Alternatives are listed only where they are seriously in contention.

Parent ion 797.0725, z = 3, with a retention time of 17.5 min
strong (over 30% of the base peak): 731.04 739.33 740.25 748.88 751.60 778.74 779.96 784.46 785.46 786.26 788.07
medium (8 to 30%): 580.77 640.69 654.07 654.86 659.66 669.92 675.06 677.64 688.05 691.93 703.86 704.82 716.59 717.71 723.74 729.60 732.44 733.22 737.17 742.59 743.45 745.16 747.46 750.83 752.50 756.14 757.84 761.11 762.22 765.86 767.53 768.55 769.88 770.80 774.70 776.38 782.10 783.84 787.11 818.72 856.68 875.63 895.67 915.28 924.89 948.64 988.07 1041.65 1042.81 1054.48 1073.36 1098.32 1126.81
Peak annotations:
675.06: y11++
739.33: y12++
895.67: y15++
988.07: y16++
1098.32: y18++
1126.81: y19++
751.60: y19+++
1041.65: b9
654.07: b11++
818.72: b14++
875.63: b15++
Likeliest peptide: HGGYK[Carbamidomethyl]PTDKHKTDLNHENLK
Estimated confidence: long shot, 20%
Close rivals: HGGYKPTDK[Carbamidomethyl]HKTDLNHENLK, long shot, 20%; HGGYKPTD[Carbamidomethyl]KHKTDLNHENLK, long shot, 5%; none of these, toss-up, 55%
The doubt is over which residue is modified.
Neutral mass: 2388.196 Da

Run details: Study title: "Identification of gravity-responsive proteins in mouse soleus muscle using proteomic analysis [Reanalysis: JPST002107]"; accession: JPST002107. Organism: Mus musculus. Sample conditions: strain: C57BL/6J; material: soleus muscle; treatment: hypergravity. Digested with trypsin. Mass spectrometer: LTQ Orbitrap Elite. Expect fragment mass errors of up to 0.5 m/z.